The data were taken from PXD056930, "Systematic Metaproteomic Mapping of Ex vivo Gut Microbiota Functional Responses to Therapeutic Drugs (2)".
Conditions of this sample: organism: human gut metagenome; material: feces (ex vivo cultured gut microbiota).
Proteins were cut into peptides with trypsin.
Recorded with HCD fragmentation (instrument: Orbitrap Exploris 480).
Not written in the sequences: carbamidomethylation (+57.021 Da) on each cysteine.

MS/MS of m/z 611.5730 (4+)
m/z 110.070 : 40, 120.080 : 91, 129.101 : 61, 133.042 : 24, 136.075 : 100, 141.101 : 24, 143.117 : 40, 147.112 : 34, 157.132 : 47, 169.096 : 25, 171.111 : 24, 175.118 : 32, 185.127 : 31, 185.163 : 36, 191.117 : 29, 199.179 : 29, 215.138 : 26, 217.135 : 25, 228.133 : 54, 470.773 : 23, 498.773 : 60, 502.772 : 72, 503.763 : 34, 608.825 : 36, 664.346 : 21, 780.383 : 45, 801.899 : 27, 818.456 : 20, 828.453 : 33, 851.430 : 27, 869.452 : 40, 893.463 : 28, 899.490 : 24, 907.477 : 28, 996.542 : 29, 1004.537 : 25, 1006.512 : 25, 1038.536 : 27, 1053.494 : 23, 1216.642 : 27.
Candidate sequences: {"VQMLAQAVEEQPLHGGTGIAHTR": "90%"}
Formula: C104H171N33O33S; Calculated mass: 2442.2438 Da; Bond coverage: 7 of 22; Precursor neutral mass: 2442.263 Da; Residues whose order the peaks leave open: V1-Q2, M3-A7, E9-Q11, P12-L13, G15-T22
Fragment ions:
- Imm-H, 110.070
- y1, 175.118
- b2, 228.133
- y10++, 503.763
- y12++, 608.825
- y13-NH3++, 664.346
- y15++, 801.899
- y16++, 851.430
- y9, 869.452
- y10, 1006.512
- y12, 1216.642